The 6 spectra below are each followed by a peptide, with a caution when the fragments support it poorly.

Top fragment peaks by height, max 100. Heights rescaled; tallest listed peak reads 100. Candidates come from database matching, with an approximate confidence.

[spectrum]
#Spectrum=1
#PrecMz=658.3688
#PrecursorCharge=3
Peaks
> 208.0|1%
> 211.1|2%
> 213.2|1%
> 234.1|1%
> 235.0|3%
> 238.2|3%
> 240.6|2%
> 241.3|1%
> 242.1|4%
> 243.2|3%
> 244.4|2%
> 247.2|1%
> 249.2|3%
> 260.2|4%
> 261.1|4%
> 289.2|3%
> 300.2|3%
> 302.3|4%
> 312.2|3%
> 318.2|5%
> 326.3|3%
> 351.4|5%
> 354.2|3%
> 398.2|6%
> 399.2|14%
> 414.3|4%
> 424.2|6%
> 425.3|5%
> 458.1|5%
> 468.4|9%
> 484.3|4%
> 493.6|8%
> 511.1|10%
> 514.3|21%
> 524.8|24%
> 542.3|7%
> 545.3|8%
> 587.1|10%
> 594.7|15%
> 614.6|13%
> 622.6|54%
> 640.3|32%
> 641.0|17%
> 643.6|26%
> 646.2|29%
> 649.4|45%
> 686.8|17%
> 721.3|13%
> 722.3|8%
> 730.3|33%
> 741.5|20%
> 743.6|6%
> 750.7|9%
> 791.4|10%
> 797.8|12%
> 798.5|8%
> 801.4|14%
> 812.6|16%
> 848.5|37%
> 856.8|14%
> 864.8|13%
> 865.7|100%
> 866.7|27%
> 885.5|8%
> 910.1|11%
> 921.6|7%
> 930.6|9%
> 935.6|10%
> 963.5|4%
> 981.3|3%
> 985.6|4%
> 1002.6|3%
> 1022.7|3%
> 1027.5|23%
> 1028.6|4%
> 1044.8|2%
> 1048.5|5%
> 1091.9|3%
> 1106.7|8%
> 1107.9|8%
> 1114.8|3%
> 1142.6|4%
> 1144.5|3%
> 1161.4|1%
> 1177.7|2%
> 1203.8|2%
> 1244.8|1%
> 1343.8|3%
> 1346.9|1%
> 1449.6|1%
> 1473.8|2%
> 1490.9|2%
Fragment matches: 302.3 is y(2); 514.3 is y(4); 741.5 is y(6); 812.6 is y(7); 935.6 is b(9); 468.4 is b(9) 2+; 1048.5 is b(10); 524.8 is b(10) 2+; 1346.9 is b(13); 730.3 is b(14) 2+; 910.1 is b(17) 2+; 399.2 is y(3)-H2O; 511.1 is y(9)-H2O 2+ or b(5)
Best hit: SGETK[Label:13C(6)15N(2)]PVEVLLANIPDFK[Label:13C(6)15N(2)]
P(correct): 99%
Lower-ranked matches: n/a
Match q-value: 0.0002 | From protein: Uncharacterized protein (NWMN_1606, A0A0H3KH13) | Taxon: Staphylococcus aureus | Measured neutral mass: 1972.085 Da | Residues the ladder does not order: S1-V9, P15-D16

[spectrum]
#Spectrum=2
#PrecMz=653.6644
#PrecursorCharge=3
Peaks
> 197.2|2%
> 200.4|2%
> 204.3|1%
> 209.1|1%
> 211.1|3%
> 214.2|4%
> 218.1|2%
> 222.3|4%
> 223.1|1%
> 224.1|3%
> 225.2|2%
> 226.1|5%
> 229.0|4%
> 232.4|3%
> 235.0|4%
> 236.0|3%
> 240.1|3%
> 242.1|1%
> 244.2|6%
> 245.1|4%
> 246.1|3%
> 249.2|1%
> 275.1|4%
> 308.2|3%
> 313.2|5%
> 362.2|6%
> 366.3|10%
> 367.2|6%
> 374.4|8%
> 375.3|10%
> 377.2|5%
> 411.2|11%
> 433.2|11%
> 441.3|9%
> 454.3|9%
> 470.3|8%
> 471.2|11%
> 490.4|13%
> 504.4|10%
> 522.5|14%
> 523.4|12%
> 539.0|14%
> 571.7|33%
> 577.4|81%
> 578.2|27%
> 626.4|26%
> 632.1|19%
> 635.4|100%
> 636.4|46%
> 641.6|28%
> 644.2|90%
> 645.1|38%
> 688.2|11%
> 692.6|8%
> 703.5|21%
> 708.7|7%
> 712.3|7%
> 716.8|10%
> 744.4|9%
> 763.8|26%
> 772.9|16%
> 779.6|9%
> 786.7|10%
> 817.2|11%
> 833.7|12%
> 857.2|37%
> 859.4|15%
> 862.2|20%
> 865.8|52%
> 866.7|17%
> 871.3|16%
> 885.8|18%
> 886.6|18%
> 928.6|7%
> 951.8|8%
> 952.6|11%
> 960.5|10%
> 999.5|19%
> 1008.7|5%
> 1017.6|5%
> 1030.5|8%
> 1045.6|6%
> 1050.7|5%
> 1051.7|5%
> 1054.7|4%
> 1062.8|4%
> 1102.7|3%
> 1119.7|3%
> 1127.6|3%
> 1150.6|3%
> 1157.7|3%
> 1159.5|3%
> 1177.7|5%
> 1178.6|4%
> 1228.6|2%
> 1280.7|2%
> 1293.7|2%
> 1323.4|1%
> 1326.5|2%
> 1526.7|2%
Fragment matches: 218.1 is y(2); 433.2 is y(4); 504.4 is y(5); 703.5 is y(7); 960.5 is y(9); 859.4 is y(16) 2+; 242.1 is b(2); 471.2 is b(4); 886.6 is b(8); 999.5 is b(9); 1127.6 is b(10); 1526.7 is b(14); 763.8 is b(14) 2+; 224.1 is b(2)-H2O; 454.3 is b(4)-NH3; 214.2 is a(2)
Best hit: [Carbamidomethyl]-AIQTSQEAIQEAQASQAK
P(correct): 40%
Lower-ranked matches: n/a
Measured neutral mass: 1957.971 Da

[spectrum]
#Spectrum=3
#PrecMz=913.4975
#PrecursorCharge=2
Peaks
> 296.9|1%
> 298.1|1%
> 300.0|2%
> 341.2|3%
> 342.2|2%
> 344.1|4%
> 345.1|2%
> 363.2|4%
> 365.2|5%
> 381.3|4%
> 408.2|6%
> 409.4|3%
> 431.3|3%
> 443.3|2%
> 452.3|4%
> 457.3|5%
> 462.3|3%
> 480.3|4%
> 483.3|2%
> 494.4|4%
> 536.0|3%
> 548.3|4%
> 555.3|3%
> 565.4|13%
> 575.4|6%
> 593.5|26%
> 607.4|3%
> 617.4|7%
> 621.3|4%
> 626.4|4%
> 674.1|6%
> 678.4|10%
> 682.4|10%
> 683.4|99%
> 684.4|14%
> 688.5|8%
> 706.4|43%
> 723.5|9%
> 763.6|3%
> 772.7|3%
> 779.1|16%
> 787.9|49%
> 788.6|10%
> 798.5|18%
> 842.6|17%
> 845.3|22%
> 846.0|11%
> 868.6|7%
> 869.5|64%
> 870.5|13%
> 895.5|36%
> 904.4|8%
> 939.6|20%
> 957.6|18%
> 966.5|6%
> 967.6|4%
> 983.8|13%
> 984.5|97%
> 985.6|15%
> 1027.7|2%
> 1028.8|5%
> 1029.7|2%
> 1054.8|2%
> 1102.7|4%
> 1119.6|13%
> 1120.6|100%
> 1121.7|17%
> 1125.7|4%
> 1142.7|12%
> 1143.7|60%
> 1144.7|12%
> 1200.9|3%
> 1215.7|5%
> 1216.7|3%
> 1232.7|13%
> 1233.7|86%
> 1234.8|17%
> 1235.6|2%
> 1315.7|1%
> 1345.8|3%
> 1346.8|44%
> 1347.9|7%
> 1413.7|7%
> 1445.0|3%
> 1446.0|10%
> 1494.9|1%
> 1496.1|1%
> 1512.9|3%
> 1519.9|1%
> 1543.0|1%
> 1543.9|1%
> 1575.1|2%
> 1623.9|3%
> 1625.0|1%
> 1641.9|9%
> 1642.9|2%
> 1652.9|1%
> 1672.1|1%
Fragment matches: 626.4 is y(5); 683.4 is y(6); 798.5 is y(7); 869.5 is y(8); 984.5 is y(9); 1120.6 is y(10); 1233.7 is y(11); 617.4 is y(11) 2+; 1346.8 is y(12); 674.1 is y(12) 2+; 1446.0 is y(13); 723.5 is y(13) 2+; 787.9 is y(14) 2+; 381.3 is b(3); 480.3 is b(4); 593.5 is b(5); 706.4 is b(6); 842.6 is b(7); 957.6 is b(8); 1028.8 is b(9); 1143.7 is b(10); 1413.7 is b(13); 1512.9 is b(14); 1641.9 is b(15); 494.4 is y(4)-H2O; 966.5 is y(9)-H2O; 1102.7 is y(10)-H2O; 1215.7 is y(11)-H2O; 779.1 is y(14)-H2O 2+; 363.2 is b(3)-H2O; 462.3 is b(4)-H2O; 575.4 is b(5)-H2O; 688.5 is b(6)-H2O; 939.6 is b(8)-H2O; 1125.7 is b(10)-H2O; 1494.9 is b(14)-H2O; 1623.9 is b(15)-H2O; 452.3 is a(4); 565.4 is a(5); 678.4 is a(6); 684.4 is y(6) isotope; 870.5 is y(8) isotope; 985.6 is y(9) isotope; 1029.7 is b(9) isotope; 1121.7 is y(10) isotope; 1144.7 is b(10) isotope; 1234.8 is y(11) isotope; 1347.9 is y(12) isotope; 1642.9 is b(15) isotope
Best hit: K[Label:13C(6)15N(2)]DEVIIK[Label:13C(6)15N(2)]DADGNVVER[Label:13C(6)15N(4)]
P(correct): 99%
Lower-ranked matches: n/a
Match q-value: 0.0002 | From protein: Glutamine--fructose-6-phosphate aminotransferase [isomerizing] (glmS, P64227) | Taxon: Staphylococcus aureus | Measured neutral mass: 1824.980 Da | Residues the ladder does not order: K1-D2, N12-V13

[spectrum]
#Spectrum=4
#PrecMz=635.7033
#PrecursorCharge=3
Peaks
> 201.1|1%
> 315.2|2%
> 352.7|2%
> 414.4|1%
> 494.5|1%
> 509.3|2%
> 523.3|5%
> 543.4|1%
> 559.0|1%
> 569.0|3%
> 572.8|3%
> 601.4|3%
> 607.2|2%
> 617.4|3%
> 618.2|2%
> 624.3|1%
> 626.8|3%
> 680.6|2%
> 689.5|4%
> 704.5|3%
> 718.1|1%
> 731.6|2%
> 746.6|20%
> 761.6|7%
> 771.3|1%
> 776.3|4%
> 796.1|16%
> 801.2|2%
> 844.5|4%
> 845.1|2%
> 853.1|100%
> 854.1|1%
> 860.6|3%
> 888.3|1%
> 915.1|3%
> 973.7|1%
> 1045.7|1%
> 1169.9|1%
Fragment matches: 704.5 is y(6); 352.7 is y(6) 2+; 761.6 is y(7); 860.6 is y(8); 689.5 is y(13) 2+; 746.6 is y(14) 2+; 796.1 is y(15) 2+; 853.1 is y(16) 2+; 569.0 is y(16) 3+; 315.2 is b(3); 523.3 is b(10) 2+; 572.8 is b(11) 2+; 601.4 is b(12) 2+
Best hit: SLNVNAHPVIVGPITFVK
P(correct): 99%
Lower-ranked matches: n/a
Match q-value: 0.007 | From protein: 5-methyltetrahydropteroyltriglutamate--homocysteine methyltransferase (metE, A6QE38) | Taxon: Staphylococcus aureus | Measured neutral mass: 1904.088 Da | Residues the ladder does not order: S1-L2, A6-I10, P13-K18

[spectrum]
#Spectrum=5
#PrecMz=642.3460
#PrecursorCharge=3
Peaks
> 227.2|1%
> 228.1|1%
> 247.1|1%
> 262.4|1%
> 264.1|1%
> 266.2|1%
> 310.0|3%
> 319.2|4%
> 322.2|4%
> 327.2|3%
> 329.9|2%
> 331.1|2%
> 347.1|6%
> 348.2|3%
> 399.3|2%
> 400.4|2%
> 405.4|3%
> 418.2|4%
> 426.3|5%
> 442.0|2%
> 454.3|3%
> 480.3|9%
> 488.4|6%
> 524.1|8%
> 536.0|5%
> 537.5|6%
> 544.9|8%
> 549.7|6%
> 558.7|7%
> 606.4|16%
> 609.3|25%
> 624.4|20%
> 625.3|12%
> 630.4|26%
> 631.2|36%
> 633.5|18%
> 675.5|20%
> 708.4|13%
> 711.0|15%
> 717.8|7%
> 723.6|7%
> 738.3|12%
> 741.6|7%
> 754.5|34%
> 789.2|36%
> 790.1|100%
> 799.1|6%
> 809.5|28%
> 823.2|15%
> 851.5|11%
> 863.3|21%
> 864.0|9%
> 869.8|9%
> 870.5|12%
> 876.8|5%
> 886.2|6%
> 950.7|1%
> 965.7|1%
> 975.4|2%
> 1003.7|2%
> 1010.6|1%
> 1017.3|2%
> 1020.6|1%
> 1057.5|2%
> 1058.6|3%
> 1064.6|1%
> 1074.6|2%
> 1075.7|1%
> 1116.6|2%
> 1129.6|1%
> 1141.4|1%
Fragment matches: 480.3 is y(4); 609.3 is y(5); 708.4 is y(6); 809.5 is y(7); 405.4 is y(7) 2+; 1116.6 is b(10); 723.6 is b(13) 2+; 886.2 is b(16) 2+
Best hit: GK[Label:13C(6)15N(2)]DFIFEATVTVEPEVK[Label:13C(6)15N(2)]
P(correct): 45%
Lower-ranked matches: n/a
Measured neutral mass: 1924.016 Da

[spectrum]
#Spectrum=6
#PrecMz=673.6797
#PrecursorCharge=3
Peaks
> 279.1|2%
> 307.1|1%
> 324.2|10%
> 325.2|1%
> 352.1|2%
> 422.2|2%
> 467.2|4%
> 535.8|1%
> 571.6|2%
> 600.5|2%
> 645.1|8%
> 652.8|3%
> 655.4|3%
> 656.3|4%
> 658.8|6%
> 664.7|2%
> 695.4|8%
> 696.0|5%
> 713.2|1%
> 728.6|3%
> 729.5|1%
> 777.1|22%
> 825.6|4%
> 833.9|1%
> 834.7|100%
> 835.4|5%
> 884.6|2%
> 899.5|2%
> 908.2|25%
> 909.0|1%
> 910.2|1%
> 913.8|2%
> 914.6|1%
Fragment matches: 728.6 is y(6); 884.6 is y(8); 571.6 is y(11) 2+; 645.1 is y(12) 2+; 695.4 is y(13) 2+; 777.1 is y(14) 2+; 834.7 is y(15) 2+; 908.2 is y(16) 2+; 467.2 is b(3); 825.6 is y(15)-H2O 2+; 324.2 is a(2); 729.5 is y(6) isotope
Best hit: [Carbamidomethyl]-FFDYTFASVGVKPNELK
P(correct): 85%
Lower-ranked matches: n/a
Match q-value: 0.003 | From protein: Coenzyme A disulfide reductase (cdr, A6QFI1) | Taxon: Staphylococcus aureus | Measured neutral mass: 2018.017 Da | Residues the ladder does not order: A7-V9, G10-V11, K12-K17

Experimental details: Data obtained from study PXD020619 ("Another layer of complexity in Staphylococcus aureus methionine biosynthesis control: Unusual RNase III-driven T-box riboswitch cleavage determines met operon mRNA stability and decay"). Taxon: Staphylococcus aureus subsp. aureus str. Newman. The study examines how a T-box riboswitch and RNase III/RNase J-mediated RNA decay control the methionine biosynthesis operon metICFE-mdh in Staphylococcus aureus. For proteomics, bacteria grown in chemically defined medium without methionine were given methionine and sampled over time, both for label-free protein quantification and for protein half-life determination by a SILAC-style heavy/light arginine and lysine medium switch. Protease: trypsin. Low-resolution MS/MS; allow 0.5 m/z on fragment masses.